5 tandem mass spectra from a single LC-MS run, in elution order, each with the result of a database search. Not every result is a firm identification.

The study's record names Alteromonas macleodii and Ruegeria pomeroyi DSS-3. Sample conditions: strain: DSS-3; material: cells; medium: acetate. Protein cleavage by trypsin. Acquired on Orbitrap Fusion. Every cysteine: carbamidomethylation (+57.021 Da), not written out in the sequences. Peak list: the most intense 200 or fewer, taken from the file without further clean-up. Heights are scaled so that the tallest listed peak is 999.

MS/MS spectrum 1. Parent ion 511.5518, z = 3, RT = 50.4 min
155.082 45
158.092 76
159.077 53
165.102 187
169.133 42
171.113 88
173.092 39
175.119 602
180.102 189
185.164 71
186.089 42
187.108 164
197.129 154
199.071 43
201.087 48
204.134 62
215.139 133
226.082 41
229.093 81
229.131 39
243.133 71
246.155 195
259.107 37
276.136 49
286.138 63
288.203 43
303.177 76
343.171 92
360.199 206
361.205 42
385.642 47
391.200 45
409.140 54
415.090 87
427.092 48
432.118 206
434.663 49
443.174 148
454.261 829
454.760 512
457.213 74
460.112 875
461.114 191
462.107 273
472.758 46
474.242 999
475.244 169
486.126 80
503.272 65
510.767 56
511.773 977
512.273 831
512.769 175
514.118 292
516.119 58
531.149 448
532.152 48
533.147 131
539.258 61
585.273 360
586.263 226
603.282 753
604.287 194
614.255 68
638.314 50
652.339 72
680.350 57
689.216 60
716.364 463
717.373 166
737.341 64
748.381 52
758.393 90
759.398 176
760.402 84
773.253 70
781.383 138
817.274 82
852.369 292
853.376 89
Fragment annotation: none
Call: no peptide assigned

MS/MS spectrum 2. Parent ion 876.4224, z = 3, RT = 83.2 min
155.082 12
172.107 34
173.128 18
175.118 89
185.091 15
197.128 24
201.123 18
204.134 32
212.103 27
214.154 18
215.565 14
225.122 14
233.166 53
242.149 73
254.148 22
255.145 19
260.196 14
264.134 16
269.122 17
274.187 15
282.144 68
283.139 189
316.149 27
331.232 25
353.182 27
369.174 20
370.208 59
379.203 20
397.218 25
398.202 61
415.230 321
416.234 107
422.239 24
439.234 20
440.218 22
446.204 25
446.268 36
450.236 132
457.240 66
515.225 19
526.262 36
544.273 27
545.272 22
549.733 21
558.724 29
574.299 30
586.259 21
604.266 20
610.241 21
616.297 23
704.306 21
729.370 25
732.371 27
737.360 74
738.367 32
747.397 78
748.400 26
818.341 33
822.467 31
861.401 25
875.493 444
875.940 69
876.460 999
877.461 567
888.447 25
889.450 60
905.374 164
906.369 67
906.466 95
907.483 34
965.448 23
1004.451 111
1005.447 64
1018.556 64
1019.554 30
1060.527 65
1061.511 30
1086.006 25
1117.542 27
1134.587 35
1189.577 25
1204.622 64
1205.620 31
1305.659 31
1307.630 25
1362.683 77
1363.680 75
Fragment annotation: none
Call: unknown
A peptide near this m/z would explain some peaks: QLQSPPSPAPGQYSALVSNCEPNGK [z=3] - y(2) 204.134, b(2) 242.149, b(3) 370.208, y(4) 415.230, b(4) 457.240, y(5) 544.273, y(6) 704.306, y(7) 818.341, y(8) 905.374, b(9) 906.466, y(9) 1004.451

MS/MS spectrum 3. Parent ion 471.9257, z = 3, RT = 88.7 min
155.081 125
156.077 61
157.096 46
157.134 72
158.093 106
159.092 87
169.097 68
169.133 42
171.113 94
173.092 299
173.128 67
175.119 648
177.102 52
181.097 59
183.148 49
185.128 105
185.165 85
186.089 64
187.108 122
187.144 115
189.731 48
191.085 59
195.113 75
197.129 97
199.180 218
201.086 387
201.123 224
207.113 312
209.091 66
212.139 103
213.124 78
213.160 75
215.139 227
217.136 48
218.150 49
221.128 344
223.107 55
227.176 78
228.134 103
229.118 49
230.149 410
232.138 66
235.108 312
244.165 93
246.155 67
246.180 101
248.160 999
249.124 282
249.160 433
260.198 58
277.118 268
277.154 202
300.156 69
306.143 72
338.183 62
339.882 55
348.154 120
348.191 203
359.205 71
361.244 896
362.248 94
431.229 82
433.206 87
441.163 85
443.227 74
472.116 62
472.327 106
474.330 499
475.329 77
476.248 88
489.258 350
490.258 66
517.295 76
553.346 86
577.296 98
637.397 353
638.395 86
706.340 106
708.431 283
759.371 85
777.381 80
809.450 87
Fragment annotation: none
Call: no reliable match

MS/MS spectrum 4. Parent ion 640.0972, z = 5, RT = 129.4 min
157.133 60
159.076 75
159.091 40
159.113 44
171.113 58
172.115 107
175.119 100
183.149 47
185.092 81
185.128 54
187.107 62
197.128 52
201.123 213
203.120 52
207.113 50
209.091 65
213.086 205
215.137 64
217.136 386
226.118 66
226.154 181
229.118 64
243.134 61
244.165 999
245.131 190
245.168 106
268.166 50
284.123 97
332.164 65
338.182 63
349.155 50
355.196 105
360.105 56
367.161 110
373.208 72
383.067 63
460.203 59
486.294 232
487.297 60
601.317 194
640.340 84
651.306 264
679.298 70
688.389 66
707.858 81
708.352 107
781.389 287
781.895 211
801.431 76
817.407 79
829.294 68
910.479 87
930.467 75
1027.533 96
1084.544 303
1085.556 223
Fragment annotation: none
Call: no confident match

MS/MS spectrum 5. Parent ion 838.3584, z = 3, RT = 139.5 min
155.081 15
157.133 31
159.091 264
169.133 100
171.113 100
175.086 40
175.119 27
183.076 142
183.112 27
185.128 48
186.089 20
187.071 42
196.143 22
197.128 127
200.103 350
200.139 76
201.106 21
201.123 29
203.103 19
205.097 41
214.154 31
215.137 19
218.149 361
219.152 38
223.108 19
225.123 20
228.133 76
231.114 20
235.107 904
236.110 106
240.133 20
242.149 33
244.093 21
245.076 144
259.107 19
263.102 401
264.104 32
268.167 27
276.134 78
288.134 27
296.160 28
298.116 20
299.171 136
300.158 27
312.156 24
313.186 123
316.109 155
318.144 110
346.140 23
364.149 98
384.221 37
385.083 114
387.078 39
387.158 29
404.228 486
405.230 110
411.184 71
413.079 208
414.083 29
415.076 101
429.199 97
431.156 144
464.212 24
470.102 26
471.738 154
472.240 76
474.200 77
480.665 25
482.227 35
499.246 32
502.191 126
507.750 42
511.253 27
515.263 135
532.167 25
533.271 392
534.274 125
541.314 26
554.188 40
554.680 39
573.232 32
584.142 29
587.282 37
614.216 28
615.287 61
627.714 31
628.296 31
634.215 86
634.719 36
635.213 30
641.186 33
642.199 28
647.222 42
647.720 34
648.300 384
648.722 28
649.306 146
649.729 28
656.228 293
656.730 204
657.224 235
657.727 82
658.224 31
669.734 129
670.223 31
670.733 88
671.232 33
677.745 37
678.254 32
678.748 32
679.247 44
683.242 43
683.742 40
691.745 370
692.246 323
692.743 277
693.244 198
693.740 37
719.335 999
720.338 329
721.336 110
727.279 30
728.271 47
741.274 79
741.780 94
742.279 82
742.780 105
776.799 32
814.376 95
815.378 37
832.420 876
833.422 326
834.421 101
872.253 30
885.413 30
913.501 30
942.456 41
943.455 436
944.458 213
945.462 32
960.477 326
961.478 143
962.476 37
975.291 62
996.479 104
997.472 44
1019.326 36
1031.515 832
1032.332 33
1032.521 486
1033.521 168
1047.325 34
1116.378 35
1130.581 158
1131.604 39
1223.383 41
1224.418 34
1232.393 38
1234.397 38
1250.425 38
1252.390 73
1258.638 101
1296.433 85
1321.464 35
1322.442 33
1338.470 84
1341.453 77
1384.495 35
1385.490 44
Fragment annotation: none
Call: no peptide assigned